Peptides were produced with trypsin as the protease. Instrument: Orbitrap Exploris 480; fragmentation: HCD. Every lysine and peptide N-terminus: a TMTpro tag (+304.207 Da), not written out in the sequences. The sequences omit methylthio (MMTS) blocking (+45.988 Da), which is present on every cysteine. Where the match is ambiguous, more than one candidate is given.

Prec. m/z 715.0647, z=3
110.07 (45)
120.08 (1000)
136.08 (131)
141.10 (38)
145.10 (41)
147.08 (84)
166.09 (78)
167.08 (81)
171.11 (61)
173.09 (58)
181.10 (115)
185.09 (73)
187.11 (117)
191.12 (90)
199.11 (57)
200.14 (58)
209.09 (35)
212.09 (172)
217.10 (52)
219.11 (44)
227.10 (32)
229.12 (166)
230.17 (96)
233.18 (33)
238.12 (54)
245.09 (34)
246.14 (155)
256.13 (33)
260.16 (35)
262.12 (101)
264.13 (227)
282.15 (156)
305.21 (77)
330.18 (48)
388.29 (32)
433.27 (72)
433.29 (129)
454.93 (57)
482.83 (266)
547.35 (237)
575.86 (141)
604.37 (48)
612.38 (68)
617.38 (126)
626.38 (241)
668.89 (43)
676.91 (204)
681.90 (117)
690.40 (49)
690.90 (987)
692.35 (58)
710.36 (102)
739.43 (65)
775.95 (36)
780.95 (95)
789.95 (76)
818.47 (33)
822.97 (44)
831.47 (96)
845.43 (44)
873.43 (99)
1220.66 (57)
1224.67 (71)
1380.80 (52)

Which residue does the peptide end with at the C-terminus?
Residue: leucine or isoleucine (L/I).

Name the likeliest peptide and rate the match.
  QKVEGTEPTTAFNL	near certain

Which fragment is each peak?
y2: 246.14
b1: 433.27
b2^2+: 433.29
b3^2+: 482.83
b4^2+: 547.35
b5^2+: 575.86
b6^2+: 626.38
b7: 1380.80
b7^2+: 690.90
b8^2+: 739.43
b9^2+: 789.95
y2-NH3: 229.12
b6-H2O^2+: 617.38
b7-H2O^2+: 681.90
b9-H2O^2+: 780.95
b10-H2O^2+: 831.47
internal TA-CO: 145.10
internal PT-CO: 171.11
internal TA: 173.09
internal PT-H2O: 181.10
internal AF-CO: 191.12
internal PT: 199.11
internal EP-H2O: 209.09
internal AF: 219.11
internal EP: 227.10
internal FN: 262.12
imm(F): 120.08
whole tag: 305.21

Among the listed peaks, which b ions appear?
b1, b2, b3, b4, b5, b6, b7, b8 and b9.